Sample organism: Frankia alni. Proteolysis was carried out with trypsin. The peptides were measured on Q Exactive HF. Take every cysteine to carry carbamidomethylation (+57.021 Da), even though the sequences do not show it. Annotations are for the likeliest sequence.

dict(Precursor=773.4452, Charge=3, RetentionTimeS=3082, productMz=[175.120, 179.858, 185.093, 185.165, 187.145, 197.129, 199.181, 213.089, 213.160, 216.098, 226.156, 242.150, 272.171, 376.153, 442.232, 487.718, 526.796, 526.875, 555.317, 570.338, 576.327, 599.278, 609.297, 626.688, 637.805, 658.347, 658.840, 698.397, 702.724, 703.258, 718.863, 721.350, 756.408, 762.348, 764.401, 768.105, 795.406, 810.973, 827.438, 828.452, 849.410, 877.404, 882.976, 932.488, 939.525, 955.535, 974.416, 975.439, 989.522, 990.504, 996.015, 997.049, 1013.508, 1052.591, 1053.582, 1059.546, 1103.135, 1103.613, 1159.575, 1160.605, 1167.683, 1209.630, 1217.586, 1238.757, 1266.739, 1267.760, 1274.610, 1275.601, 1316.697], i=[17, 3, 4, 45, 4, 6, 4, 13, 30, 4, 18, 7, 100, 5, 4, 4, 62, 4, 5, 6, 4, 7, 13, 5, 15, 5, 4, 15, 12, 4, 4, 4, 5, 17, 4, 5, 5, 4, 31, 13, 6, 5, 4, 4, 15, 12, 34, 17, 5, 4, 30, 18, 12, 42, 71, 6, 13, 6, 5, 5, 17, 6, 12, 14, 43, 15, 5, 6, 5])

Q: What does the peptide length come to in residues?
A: Number of residues: 21.

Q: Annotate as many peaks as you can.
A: {"y1": 175.12, "a2": 185.17, "internal VP": 197.13, "b2": 213.16, "internal SQ": 216.10, "internal PK": 226.16, "y10(2+)": 526.80, "y6": 570.34, "y11(2+)": 576.33, "y7": 698.40, "y19(3+)": 702.72, "b14(2+)": 810.97, "y8": 827.44, "y17(2+)": 939.53, "y9": 955.54, "y18(2+)": 997.05, "y10": 1052.59, "y19(2+)": 1053.58, "y20(2+)": 1103.14, "b10": 1167.68, "a11": 1238.76, "b11": 1266.74}

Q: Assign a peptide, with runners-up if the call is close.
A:
1. IVLDLERLSQVPKEQGGPLAR (99%)